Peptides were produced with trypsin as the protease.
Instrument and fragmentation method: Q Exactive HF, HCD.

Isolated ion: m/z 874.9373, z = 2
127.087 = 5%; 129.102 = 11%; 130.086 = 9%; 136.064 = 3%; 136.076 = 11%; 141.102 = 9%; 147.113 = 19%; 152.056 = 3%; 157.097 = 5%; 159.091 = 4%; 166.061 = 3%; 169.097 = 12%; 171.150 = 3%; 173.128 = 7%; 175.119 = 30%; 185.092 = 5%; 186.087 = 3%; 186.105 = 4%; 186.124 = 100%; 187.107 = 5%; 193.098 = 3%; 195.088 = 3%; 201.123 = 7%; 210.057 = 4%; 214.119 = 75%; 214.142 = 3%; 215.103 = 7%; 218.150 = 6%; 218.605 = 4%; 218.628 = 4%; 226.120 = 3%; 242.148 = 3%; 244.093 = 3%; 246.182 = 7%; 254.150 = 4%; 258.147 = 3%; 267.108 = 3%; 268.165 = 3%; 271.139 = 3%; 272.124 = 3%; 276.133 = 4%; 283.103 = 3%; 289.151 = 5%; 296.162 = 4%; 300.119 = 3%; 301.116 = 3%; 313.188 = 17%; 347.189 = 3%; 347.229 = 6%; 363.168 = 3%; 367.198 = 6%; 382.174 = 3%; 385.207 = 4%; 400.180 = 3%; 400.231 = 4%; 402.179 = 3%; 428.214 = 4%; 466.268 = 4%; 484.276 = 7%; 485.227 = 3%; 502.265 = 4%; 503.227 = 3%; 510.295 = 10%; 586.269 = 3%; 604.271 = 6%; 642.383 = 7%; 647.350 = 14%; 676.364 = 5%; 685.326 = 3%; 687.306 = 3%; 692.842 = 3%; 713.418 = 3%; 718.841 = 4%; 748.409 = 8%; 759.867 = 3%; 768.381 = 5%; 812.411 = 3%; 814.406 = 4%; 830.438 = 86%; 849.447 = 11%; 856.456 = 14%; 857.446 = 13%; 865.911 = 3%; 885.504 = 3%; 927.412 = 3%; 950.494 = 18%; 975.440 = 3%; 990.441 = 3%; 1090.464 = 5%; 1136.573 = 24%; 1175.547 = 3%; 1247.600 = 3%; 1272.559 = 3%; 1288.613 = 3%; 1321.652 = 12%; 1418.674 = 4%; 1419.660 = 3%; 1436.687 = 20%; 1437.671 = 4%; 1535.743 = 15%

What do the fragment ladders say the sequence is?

The precursor, m/z 874.9373 with charge state 2+, has neutral mass 1747.860 Da.

y ions in order from the C-terminus, measured from water plus a proton (19.018):
y1 147.113: +128.095 = K
y2 246.182: +99.069 = V
y3 347.229: +101.047 = T
y4 510.295: +163.066 = Y
y5 647.350: +137.055 = H
y7 849.447: +202.097 = a mass that would fit A + M, or T + T
y8 950.494: +101.047 = T
y9 1136.573: +186.079 = W
y11 1321.652: +185.079 = a mass that would fit A + N, or G + Q
y12 1436.687: +115.035 = perhaps D
y13 1535.743: +99.056 = V
Remaining mass between the last y ion and MH+: 213.12 = a mass that would fit G + R, or N + V

The b-ion series, read from the N-terminus, with a start of 1.007 (one proton):
b2 214.119: +213.112 = a mass that would fit G + R, or N + V
b3 313.188: +99.069 = V
b4 428.214: +115.026 = perhaps D

What the steps support is <213.112>V<115.026><185.079>WT<202.097>HYTVK; they leave the rest open.

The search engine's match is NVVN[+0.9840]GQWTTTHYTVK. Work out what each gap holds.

213.112: NV, 213.111 by calculation
115.026: N[+0.9840], 115.027 by calculation
185.079: GQ, 185.080 by calculation
202.097: TT, 202.095 by calculation
The whole peptide comes to 1747.853 Da, against 1747.860 measured.

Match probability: 0.99
Fragment ions: y1 at 147.113; y2 at 246.182; y3 at 347.229; y4 at 510.295; y5 at 647.350; y7 at 849.447; y8 at 950.494; y9 at 1136.573; y11 at 1321.652; y12 at 1436.687; y12^2+ at 718.841; y13 at 1535.743; y13^2+ at 768.381; b2 at 214.119; b3 at 313.188; b4 at 428.214; y1-H2O at 129.102; y1-NH3 at 130.086; y10-NH3 at 1247.600; y12-H2O at 1418.674; y12-NH3 at 1419.660; y13-NH3^2+ at 759.867; b3-NH3 at 296.162; a2 at 186.124; int(TV-CO) at 173.128; int(GQ) at 186.087; int(VN[+0.9840]-CO) at 187.107; int(TV) at 201.123; int(VN[+0.9840]) at 215.103; int(VN[+0.9840]G) at 272.124; int(N[+0.9840]GQ) at 301.116; int(VN[+0.9840]GQ) at 400.180; int(THY) at 402.179; int(TTHY) at 503.227; Imm-Y at 136.076; Imm-W at 159.091